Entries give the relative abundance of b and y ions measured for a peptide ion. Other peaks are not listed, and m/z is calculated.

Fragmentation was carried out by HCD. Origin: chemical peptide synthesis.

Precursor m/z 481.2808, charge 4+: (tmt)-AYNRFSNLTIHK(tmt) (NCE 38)
257.171 / 86 "y2²⁺"
301.207 / 6 "b1"
313.713 / 5 "y3²⁺"
364.237 / 1 "y4²⁺"
367.711 / 7 "b4²⁺"
376.276 / 97 "y1"
441.245 / 3 "b5²⁺"
464.271 / 5 "b2"
484.761 / 10 "b6²⁺"
513.335 / 78 "y2"
516.282 / 1 "b11³⁺"
521.316 / 2 "y7²⁺"
541.783 / 100 "b7²⁺"
578.314 / 3 "b3"
594.851 / 1 "y8²⁺"
598.325 / 35 "b8²⁺"
648.849 / 48 "b9²⁺"
705.391 / 7 "b10²⁺"
727.466 / 2 "y4"
1082.558 / 1 "b7"
1296.690 / 2 "b9"

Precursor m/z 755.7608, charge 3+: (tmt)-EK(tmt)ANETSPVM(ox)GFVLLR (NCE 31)
175.119 / 29 "y1"
288.203 / 4 "y2"
358.739 / 7 "b2²⁺"
359.213 / 7 "b1"
394.258 / 9 "b3²⁺"
401.287 / 5 "y3"
451.279 / 18 "b4²⁺"
475.778 / 1 "y8²⁺"
500.355 / 4 "y4"
515.800 / 55 "b5²⁺"
524.305 / 28 "y9²⁺"
566.324 / 55 "b6²⁺"
567.821 / 5 "y10²⁺"
609.840 / 100 "b7²⁺"
647.424 / 4 "y5"
658.367 / 4 "b8²⁺"
704.445 / 21 "y6"
707.901 / 31 "b9²⁺"
781.418 / 10 "b10²⁺"
809.929 / 12 "b11²⁺"
851.481 / 25 "y7"
883.463 / 16 "b12²⁺"
932.998 / 17 "b13²⁺"
950.549 / 6 "y8"
954.035 / 5 "y15²⁺"
989.540 / 10 "b14²⁺"
1030.593 / 7 "b5"
1046.082 / 11 "b15²⁺"
1047.602 / 31 "y9"
1131.641 / 8 "b6"
1134.634 / 12 "y10"
1218.673 / 19 "b7"
1235.682 / 11 "y11"
1364.724 / 3 "y12"
1414.794 / 4 "b9"

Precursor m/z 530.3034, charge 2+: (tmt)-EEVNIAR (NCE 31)
175.119 / 83 "y1"
246.156 / 2 "y2"
359.213 / 11 "b1"
473.283 / 5 "y4"
488.255 / 23 "b2"
572.352 / 22 "y5"
587.324 / 18 "b3"
701.367 / 100 "b4"
814.451 / 47 "b5"
885.488 / 64 "b6"

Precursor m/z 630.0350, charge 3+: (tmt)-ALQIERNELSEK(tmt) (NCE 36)
301.207 / 33 "b1"
376.276 / 40 "y1"
414.291 / 23 "b2"
470.793 / 23 "b6²⁺"
505.318 / 23 "y2"
527.814 / 10 "b7²⁺"
542.350 / 48 "b3"
552.814 / 37 "y7²⁺"
592.350 / 100 "y3"
617.335 / 7 "y8²⁺"
648.877 / 8 "b9²⁺"
655.434 / 30 "b4"
673.878 / 7 "y9²⁺"
692.393 / 7 "b10²⁺"
705.434 / 43 "y4"
737.907 / 13 "y10²⁺"
756.915 / 15 "b11²⁺"
784.477 / 28 "b5"
794.449 / 25 "y11²⁺"
834.477 / 12 "y5"
948.520 / 18 "y6"
1104.621 / 2 "y7"
1183.663 / 2 "b8"
1296.747 / 2 "b9"

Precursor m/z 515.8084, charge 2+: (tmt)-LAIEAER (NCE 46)
175.119 / 100 "y1"
304.162 / 6 "y2"
343.254 / 48 "b1"
375.199 / 33 "y3"
414.291 / 87 "b2"
504.241 / 7 "y4"
527.375 / 46 "b3"
617.325 / 6 "y5"
656.418 / 52 "b4"
688.362 / 16 "y6"
727.455 / 8 "b5"

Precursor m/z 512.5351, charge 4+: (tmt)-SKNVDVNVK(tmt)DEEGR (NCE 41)
175.119 / 26 "y1"
223.152 / 4 "b2²⁺"
232.140 / 29 "y2"
280.174 / 6 "b3²⁺"
329.708 / 4 "b4²⁺"
361.183 / 14 "y3"
445.297 / 100 "b2"
481.759 / 19 "y6²⁺"
490.226 / 38 "y4"
559.340 / 82 "b3"
588.315 / 37 "y8²⁺"
605.253 / 11 "y5"
637.849 / 45 "y9²⁺"
658.409 / 3 "b4"
695.362 / 64 "y10²⁺"
773.435 / 11 "b5"
801.918 / 3 "y12²⁺"
962.510 / 3 "y6"